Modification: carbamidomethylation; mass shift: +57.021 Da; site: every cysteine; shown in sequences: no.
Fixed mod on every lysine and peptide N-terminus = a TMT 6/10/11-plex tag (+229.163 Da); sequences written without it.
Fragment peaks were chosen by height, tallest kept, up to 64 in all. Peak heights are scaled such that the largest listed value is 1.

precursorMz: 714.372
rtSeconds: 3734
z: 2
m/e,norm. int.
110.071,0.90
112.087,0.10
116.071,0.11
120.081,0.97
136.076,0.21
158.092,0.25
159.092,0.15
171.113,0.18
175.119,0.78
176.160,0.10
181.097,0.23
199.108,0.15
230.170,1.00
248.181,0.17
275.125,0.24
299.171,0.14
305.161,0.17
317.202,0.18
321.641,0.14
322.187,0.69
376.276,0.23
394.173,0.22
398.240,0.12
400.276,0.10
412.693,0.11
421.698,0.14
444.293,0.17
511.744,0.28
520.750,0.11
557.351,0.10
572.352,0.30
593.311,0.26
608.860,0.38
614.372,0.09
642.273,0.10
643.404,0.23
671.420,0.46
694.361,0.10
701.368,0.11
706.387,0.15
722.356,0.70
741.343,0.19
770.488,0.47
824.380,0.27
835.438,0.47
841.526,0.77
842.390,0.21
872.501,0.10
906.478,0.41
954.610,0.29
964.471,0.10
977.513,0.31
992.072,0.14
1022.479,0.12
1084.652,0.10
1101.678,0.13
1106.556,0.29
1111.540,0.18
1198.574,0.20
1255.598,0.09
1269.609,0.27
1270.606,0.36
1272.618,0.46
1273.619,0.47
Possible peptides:
* SFEEIAAEFR | 0.99
Molecular formula: C62[13C]4H99N14[15N]O20; Calculated monoisotopic mass: 1426.7295 Da; Intensity explained: 40%; Bond coverage: 9 of 9; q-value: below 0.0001; Protein: Solute carrier family 2, facilitated glucose transporter member 2 (Slc2a2, P14246); Position in protein: 490-499; Taxon: Mus musculus; Order taken from the database: none
Fragment ions: 112.087 [immonium R-NH3], 120.081 [immonium F], 158.092 [y1-NH3], 175.119 [y1], 230.170 [cleaved tag], 305.161 [y2-NH3], 317.202 [b1], 322.187 [y2], 593.311 [b3], 694.361 [a4], 706.387 [y6], 722.356 [b4], 835.438 [b5], 906.478 [b6], 964.471 [y8], 977.513 [b7], 1106.556 [b8], 1111.540 [y9]

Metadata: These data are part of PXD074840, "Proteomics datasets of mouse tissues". Sampled organism(s): Mus musculus. Sample details: strain: C57BL/6N; sex: male and female mixed in TMT set. The digestion used trypsin. Mass spectrometer: Orbitrap Exploris 240. Fragmentation method: HCD.